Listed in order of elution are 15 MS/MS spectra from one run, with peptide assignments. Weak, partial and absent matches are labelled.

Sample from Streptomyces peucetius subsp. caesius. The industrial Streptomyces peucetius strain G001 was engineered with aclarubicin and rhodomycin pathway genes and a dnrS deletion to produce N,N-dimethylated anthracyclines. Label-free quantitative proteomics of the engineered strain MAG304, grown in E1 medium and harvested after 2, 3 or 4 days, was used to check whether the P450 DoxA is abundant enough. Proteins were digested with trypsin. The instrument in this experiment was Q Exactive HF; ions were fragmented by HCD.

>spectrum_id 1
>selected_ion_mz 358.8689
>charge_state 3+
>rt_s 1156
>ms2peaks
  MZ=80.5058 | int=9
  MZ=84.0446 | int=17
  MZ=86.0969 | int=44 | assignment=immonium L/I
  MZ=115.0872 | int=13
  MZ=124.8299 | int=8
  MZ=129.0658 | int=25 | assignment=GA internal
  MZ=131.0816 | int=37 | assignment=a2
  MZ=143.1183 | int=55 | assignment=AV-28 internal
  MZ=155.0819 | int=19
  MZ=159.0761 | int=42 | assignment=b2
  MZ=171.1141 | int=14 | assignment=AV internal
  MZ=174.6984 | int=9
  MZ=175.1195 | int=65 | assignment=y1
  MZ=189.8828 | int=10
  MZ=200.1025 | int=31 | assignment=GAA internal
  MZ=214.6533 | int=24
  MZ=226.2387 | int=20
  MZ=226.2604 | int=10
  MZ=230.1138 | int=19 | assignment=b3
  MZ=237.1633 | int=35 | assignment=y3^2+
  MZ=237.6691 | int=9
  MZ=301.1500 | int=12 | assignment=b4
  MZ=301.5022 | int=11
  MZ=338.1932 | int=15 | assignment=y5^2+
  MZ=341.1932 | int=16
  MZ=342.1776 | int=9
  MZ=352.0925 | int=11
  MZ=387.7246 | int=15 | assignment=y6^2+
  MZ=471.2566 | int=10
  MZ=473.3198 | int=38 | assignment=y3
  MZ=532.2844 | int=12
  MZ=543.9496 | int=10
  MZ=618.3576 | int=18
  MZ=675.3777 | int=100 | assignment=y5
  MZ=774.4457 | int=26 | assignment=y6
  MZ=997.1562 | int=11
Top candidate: TGAAVSDIK[+57.0215]R (medium, 75%)

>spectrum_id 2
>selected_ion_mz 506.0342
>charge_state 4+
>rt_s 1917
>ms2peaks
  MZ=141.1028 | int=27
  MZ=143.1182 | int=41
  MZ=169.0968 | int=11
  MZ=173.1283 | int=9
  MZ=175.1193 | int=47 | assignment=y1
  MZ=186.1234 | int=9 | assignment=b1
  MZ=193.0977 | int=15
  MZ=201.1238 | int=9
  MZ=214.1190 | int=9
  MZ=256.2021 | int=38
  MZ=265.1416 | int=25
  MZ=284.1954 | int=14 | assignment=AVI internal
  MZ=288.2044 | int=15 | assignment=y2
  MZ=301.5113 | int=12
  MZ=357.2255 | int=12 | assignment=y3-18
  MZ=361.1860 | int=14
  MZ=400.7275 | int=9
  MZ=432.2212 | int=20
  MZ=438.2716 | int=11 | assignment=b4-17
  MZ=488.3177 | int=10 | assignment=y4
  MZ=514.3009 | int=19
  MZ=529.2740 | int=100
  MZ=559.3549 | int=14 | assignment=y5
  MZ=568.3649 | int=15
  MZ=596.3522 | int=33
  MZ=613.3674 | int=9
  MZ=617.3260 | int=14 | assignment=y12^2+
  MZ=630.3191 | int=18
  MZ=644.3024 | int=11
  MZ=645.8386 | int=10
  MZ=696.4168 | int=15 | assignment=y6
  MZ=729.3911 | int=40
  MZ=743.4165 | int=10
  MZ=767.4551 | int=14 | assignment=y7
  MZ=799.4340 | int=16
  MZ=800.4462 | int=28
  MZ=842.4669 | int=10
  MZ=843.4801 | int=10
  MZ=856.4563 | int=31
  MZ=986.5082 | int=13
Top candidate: [+57.0215]-KVAVIGYGSQGHAHALSLR (very low, 30%); alternatively K[+57.0215]VAVIGYGSQGHAHALSLR (very low, 5%)
Too few site-determining ions to place the modification firmly.

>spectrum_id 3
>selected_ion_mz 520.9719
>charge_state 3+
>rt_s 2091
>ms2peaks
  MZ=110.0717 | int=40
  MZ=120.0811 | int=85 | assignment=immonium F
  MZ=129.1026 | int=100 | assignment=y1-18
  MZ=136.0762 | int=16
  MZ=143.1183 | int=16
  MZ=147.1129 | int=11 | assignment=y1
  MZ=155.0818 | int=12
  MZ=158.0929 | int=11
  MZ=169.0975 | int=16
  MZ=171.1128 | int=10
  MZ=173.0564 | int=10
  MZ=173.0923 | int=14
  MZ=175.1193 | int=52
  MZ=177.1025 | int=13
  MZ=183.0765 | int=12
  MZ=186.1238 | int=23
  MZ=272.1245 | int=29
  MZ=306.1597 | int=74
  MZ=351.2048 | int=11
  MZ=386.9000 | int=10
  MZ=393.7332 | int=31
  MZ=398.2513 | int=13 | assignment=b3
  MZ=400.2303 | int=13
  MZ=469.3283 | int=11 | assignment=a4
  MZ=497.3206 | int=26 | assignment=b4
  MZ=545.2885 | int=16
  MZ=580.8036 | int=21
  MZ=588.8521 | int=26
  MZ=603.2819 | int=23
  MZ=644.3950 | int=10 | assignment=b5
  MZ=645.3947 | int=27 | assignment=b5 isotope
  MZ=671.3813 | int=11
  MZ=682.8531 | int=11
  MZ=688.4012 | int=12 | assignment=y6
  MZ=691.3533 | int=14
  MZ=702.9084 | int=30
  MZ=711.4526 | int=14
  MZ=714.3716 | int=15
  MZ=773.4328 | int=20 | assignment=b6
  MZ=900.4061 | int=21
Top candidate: RLQVFEVNAEVKK selected as M+1 (fairly high, 90%)
Theoretical neutral mass: 1558.8831 Da
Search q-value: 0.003
Order not fixed by the main ion series: R1-Q3, N8-K12

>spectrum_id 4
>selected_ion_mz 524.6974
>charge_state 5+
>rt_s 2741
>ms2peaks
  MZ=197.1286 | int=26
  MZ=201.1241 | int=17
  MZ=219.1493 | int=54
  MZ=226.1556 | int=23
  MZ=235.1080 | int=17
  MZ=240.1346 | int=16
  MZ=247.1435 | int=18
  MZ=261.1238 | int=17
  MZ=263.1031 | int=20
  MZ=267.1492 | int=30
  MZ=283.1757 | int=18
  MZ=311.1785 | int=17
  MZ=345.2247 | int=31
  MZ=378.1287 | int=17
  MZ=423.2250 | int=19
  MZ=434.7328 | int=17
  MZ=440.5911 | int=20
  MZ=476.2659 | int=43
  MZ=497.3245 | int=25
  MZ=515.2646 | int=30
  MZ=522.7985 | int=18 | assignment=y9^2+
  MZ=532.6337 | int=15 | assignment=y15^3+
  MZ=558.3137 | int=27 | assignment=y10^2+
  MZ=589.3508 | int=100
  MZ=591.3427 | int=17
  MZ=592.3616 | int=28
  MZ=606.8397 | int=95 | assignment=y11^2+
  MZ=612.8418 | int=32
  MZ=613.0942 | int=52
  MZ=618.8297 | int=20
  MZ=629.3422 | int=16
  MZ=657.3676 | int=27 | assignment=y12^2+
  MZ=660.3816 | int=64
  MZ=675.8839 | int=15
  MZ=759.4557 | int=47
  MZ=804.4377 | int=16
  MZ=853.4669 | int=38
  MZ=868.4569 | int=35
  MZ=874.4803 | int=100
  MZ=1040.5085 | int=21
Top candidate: AVPGRPLAFGGPGKTPAEISAALERR selected as M+1 (low, 60%)

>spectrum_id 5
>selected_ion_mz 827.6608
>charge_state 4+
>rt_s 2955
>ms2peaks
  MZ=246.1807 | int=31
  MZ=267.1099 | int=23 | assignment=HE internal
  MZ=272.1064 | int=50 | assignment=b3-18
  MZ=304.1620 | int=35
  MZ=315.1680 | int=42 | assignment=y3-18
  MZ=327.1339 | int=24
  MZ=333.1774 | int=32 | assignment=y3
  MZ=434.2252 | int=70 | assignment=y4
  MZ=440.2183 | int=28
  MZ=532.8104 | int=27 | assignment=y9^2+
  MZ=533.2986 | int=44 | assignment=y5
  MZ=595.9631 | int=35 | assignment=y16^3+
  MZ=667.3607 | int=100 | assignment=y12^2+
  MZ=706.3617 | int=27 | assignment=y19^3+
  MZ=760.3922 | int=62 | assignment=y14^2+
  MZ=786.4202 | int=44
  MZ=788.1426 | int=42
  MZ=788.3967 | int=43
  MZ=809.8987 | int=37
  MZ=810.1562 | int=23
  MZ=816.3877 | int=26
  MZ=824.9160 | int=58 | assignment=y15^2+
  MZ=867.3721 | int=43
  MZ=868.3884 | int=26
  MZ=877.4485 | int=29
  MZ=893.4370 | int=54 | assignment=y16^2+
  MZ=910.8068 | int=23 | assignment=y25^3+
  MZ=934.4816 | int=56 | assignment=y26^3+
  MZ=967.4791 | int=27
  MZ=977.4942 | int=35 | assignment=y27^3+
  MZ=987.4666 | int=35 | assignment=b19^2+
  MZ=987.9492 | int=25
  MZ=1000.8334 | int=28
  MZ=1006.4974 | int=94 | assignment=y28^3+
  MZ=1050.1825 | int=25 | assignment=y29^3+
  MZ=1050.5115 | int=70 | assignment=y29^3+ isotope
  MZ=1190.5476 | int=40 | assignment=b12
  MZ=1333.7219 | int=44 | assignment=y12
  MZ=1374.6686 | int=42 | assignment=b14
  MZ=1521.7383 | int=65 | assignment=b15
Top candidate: ASMSEATLARGDALFHEGEPGDRLYVVTEGK selected as M+1 (high, 99%)
Theoretical neutral mass: 3305.5987 Da
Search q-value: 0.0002
Protein match: Crp/Fnr family transcriptional regulator (OGH68_20050, A0ABY6I947)
Residues: 24-54
Order not fixed by the main ion series: A1-S2, T7-D12, A13-L14, G18-E19, P20-D22, R23-V26, E29-K31

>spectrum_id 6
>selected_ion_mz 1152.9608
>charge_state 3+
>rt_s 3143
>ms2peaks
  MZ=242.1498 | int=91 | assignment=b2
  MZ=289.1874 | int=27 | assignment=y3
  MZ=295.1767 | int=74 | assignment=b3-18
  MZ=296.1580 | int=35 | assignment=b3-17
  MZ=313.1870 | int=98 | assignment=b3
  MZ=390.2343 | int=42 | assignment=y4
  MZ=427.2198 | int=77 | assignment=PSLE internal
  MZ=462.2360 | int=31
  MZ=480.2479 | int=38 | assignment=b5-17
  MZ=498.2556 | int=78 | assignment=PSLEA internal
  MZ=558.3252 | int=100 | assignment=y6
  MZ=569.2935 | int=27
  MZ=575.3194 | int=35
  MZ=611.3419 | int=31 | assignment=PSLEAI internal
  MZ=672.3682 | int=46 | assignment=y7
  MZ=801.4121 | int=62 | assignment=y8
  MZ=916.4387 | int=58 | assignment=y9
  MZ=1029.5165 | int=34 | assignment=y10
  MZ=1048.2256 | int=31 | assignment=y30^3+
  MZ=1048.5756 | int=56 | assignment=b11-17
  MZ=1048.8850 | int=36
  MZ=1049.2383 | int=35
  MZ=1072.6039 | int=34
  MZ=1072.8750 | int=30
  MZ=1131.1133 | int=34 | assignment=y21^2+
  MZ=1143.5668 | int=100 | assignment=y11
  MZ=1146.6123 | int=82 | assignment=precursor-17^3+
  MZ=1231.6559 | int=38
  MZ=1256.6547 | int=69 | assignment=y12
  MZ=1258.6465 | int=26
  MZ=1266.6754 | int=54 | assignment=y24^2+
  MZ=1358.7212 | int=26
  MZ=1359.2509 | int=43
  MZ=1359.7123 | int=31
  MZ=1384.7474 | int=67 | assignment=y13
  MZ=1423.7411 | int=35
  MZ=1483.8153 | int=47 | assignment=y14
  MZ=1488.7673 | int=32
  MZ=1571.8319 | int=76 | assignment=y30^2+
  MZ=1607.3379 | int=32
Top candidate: QIAPSLEAIAAEHGDKIQVVKLNIDENPATAAK selected as M+2 (high, 99%)
Theoretical neutral mass: 3453.8467 Da
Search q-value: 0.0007
Protein match: Thioredoxin (trxA, A0ABY6I993)
Residues: 38-70
Order not fixed by the main ion series: Q1-I2, P4-I9, A10-E12, H13-V19, P28-A29, A31-K33

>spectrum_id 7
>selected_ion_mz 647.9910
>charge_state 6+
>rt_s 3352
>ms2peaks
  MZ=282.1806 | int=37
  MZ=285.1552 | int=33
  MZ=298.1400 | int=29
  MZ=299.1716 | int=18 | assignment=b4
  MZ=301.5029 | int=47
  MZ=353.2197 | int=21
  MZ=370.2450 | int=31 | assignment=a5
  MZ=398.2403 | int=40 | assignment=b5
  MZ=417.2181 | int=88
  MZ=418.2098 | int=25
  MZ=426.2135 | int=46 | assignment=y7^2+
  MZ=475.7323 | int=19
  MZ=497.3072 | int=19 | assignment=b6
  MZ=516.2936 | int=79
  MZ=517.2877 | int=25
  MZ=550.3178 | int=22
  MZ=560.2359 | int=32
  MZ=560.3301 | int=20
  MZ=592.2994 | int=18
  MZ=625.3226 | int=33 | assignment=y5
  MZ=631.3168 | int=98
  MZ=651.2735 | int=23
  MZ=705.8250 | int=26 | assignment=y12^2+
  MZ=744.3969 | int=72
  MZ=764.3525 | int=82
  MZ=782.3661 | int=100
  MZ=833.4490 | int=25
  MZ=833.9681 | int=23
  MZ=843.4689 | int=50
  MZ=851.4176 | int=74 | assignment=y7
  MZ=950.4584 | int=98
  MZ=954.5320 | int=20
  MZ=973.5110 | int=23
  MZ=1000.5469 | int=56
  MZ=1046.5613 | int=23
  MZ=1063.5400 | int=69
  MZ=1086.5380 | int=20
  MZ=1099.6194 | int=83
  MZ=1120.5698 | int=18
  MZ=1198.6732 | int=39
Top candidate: LGAGVVAANDEFFAERENLLKPEPAEFDPEHFGHK selected as M+2 (low, 55%)

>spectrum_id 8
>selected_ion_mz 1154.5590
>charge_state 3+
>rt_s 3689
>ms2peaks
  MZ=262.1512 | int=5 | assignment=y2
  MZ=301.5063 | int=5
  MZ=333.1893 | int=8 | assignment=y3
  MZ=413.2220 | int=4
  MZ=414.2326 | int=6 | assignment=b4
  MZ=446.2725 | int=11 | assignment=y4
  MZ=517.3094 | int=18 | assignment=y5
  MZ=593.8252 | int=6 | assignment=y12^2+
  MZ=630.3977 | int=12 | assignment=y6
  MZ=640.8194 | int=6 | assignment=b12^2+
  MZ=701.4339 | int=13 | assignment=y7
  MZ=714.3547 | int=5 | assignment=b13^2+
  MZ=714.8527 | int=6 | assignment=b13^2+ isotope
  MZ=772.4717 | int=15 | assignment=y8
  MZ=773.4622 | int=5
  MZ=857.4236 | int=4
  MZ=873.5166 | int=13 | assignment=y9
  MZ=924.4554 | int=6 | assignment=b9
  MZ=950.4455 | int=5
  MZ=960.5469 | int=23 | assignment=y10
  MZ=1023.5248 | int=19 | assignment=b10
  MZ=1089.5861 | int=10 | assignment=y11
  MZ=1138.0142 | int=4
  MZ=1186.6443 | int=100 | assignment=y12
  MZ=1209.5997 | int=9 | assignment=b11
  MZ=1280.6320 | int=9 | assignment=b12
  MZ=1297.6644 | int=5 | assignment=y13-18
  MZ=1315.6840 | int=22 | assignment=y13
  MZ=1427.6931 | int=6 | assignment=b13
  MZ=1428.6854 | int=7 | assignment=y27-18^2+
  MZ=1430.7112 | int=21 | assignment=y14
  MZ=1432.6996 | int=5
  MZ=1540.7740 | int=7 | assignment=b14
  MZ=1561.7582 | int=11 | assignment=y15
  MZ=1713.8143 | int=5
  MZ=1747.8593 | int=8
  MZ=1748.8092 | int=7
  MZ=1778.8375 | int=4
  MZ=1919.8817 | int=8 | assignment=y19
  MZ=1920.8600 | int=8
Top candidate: GIKDTANSHVWAFLGDGEMDEPESTAALALASR selected as M+2 (high, 99%)
Theoretical neutral mass: 3458.6412 Da
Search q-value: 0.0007
Protein match: Pyruvate dehydrogenase E1 component (aceE, A0ABY6I4F2)
Residues: 222-254
Order not fixed by the main ion series: G1-D4, T5-H9, G15-E18, S32-R33

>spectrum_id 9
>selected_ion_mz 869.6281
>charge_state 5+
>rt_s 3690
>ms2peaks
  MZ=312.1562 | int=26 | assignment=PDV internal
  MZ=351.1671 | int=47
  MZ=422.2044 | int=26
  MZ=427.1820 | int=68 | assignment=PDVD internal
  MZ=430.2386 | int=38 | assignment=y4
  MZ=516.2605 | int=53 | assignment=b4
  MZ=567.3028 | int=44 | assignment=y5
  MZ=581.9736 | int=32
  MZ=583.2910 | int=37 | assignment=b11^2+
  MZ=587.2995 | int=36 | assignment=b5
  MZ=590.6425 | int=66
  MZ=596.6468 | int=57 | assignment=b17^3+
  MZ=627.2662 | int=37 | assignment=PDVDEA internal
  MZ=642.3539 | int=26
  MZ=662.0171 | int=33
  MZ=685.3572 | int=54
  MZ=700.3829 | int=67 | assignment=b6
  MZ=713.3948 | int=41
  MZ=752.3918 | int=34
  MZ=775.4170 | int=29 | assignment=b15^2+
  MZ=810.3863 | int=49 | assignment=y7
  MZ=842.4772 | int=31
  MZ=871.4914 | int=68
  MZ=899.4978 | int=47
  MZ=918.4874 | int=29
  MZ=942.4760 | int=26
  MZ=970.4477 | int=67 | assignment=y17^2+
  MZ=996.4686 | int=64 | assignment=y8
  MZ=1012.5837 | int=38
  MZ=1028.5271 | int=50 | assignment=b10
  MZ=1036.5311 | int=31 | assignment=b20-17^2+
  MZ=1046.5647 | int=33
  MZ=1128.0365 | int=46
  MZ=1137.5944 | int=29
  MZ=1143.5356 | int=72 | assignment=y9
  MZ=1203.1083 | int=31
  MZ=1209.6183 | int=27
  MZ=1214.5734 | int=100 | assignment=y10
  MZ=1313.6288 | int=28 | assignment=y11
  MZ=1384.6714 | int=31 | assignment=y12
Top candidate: RLMDALPSGSHLALSHTITSPSMPDVDEAVAFWNEHGTPR selected as M+1 (fairly high, 90%)
Theoretical neutral mass: 4342.0899 Da
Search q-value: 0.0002
Order not fixed by the main ion series: R1-D4, P7-S10, L12-S15, H16-T17, I18-M23, P24-E28, N34-E35, G37-R40

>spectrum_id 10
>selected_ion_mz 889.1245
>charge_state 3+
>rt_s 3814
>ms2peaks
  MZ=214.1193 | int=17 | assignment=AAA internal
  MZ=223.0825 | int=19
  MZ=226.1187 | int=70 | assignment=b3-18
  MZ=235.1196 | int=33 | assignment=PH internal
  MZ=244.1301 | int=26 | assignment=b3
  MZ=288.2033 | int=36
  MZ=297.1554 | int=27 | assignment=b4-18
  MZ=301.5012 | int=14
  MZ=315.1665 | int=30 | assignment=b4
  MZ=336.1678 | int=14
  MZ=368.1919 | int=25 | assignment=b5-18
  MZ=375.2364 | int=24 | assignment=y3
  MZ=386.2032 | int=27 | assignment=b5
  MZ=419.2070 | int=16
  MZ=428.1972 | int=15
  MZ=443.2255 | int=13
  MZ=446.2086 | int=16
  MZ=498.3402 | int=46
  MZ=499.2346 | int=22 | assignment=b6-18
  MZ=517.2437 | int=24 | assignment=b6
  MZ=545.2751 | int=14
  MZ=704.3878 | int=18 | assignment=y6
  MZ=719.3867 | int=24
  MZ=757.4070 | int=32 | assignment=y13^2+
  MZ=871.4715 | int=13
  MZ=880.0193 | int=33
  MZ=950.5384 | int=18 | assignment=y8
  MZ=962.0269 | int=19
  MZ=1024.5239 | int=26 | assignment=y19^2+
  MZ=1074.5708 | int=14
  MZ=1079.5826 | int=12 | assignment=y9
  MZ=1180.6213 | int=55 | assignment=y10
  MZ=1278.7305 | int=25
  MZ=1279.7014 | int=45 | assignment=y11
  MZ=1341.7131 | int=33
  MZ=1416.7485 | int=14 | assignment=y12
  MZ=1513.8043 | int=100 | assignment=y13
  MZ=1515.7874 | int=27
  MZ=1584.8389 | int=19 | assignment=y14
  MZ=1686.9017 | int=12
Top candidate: ATAAAMVGSAFTAPHVTEFVTLDVTR selected as M+2 (medium, 70%); alternatively ATAAAMVGSAFTAPHVTEFVTIDVTR selected as M+2 (very low, 25%)
The sequence fits with Ile and with Leu.

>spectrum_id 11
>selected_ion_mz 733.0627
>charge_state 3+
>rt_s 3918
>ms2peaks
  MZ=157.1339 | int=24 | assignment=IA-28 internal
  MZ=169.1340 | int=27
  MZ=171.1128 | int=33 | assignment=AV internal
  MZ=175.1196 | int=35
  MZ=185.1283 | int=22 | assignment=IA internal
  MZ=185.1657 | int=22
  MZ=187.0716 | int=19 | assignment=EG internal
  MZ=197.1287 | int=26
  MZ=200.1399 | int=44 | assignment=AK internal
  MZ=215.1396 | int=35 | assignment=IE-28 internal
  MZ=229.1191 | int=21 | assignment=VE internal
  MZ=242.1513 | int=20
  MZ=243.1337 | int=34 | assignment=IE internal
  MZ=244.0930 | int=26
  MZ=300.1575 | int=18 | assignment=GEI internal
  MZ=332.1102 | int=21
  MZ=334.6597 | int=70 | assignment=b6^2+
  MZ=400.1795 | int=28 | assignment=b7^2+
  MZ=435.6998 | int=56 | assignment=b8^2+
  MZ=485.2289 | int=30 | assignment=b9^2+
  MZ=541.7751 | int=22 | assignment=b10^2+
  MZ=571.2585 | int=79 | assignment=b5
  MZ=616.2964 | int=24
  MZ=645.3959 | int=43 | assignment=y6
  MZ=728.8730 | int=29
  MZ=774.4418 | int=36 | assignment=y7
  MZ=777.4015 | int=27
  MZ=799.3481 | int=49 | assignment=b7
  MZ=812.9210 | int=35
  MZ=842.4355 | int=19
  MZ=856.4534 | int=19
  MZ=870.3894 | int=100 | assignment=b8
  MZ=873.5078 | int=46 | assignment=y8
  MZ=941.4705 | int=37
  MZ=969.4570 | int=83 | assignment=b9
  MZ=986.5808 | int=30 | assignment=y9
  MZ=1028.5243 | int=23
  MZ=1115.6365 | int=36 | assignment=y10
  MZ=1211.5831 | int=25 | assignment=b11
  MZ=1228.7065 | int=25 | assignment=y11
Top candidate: [+57.0215]-RGDNAPMAVIELVEGEIAKK (medium, 65%)

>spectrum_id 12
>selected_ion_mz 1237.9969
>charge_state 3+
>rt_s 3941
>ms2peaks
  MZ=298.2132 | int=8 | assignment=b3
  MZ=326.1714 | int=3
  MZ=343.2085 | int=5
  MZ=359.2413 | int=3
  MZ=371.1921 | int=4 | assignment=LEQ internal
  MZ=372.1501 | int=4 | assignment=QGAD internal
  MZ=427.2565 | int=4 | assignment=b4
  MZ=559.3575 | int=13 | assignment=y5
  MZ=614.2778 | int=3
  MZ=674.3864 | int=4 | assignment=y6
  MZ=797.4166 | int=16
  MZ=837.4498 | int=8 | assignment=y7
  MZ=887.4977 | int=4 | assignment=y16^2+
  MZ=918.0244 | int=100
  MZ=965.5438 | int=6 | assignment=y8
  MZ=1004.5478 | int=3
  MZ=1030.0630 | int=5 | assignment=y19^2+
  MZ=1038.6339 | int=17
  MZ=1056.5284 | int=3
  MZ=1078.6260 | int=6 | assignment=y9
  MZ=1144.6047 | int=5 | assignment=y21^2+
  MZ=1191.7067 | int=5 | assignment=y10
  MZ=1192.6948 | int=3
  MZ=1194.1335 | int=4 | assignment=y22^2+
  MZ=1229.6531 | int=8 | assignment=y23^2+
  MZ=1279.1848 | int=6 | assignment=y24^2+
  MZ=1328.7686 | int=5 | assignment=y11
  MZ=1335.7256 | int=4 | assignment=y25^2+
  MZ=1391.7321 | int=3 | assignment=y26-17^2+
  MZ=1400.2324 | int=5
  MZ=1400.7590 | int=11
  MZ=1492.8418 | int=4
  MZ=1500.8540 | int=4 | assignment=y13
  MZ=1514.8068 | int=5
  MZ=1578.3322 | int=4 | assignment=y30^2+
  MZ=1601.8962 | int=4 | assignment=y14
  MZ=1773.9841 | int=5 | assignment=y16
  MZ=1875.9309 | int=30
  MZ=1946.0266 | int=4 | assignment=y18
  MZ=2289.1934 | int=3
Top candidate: ALLEQGADIEIVAVNDLGDTATTAHLLKYDTILGR selected as M+2 (fairly high, 95%)
Theoretical neutral mass: 3708.9574 Da
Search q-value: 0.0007
Protein match: Type I glyceraldehyde-3-phosphate dehydrogenase (gap, A0ABY6I3E6)
Residues: 20-54
Order not fixed by the main ion series: A1-L3, G6-E10, N15-D16, G18-D19, T20-A21, T23-A24, T31-R35

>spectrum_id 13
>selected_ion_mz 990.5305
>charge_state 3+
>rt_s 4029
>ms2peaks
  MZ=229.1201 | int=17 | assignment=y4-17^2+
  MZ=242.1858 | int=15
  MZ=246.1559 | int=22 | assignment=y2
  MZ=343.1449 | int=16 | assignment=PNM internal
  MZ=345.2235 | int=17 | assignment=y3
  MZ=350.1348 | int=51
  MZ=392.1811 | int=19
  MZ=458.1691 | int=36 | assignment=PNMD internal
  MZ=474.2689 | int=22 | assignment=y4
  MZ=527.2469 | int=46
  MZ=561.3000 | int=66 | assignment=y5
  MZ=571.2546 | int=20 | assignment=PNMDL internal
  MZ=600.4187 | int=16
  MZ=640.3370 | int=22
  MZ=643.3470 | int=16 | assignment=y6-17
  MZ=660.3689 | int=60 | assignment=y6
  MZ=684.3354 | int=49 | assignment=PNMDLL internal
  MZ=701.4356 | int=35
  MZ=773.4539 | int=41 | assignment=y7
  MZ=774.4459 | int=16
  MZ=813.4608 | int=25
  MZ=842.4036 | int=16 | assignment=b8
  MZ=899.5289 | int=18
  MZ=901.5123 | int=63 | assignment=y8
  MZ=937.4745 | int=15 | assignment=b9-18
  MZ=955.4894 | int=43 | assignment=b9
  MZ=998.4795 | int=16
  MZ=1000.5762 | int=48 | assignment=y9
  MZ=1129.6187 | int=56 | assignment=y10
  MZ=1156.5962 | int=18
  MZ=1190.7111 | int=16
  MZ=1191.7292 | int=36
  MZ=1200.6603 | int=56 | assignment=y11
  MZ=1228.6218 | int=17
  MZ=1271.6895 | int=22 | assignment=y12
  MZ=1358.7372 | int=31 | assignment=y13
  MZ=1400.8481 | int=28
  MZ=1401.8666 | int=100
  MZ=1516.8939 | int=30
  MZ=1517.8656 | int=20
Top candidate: TAVPNMDLLP[+15.9949]SNIDLSAAEVQLVSEVAR selected as M+1 (low, 45%); alternatively TAVPNM[+15.9949]DLLPSNIDLSAAEVQLVSEVAR selected as M+1 (very low, 35%)
Too few site-determining ions to place the modification firmly.
Protein match: ParA family protein (OGH68_07655, A0ABY6IHD8)
Residues: 203-230

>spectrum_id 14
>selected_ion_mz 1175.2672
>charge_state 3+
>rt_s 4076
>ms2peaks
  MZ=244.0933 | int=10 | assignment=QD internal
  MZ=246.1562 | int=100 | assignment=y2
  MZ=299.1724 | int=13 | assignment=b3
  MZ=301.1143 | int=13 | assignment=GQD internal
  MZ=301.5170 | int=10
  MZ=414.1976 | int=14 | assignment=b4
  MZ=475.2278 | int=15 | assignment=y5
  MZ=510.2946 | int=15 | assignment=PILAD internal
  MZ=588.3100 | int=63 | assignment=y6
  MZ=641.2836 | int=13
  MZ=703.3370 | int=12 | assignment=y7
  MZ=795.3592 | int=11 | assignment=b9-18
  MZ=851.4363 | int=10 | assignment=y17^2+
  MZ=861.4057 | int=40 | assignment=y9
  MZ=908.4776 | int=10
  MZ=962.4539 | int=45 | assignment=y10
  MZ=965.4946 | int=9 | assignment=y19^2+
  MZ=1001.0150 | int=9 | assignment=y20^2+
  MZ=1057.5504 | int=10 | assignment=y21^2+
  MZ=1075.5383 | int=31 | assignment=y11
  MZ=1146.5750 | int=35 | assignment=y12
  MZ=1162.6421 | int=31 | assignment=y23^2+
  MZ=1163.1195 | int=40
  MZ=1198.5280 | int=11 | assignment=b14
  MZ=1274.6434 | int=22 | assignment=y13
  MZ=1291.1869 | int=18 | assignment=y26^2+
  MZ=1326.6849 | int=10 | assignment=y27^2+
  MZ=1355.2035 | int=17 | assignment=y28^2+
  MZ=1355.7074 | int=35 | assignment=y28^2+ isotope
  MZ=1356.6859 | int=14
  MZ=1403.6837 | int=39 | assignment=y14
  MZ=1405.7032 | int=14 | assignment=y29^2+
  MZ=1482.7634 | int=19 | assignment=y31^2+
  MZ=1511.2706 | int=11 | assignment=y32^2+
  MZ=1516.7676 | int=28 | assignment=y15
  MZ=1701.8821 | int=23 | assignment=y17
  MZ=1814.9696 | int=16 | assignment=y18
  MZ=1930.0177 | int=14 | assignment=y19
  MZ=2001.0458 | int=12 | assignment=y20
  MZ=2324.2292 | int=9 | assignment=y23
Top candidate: LGQDSGPGTGAGAEPILADLGKIEQALTGTDLGGDAR selected as M+2 (high, 99%)
Theoretical neutral mass: 3520.7645 Da
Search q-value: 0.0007
Order not fixed by the main ion series: L1-Q3, P7-G8, G12-E14, P15-I16, G21-K22, G29-T30, G33-D35, A36-R37

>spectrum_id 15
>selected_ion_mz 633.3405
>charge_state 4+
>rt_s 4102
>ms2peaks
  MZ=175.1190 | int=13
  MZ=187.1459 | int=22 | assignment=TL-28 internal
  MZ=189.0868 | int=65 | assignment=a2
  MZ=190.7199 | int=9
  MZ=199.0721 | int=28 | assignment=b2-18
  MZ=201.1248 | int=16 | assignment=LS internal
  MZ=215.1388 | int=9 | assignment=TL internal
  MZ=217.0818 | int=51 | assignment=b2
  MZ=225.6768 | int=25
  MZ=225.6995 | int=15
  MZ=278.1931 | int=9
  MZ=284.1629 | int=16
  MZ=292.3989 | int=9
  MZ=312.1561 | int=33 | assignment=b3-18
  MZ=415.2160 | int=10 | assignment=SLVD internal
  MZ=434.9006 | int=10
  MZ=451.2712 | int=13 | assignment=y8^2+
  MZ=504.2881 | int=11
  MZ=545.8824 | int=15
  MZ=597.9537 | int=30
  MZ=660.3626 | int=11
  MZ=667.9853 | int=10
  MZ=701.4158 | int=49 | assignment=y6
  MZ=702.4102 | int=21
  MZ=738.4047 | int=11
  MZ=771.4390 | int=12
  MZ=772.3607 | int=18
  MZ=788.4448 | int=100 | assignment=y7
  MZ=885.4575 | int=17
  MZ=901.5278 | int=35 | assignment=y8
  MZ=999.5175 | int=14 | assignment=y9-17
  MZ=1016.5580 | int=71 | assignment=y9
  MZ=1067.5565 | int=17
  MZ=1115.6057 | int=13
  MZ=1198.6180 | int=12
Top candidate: DTLTDYAAHLLSLVDLSGMRPLK selected as M+1 (fairly high, 90%)
Theoretical neutral mass: 2528.3309 Da
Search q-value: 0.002
Order not fixed by the main ion series: D1-T2, L3-V14, G18-K23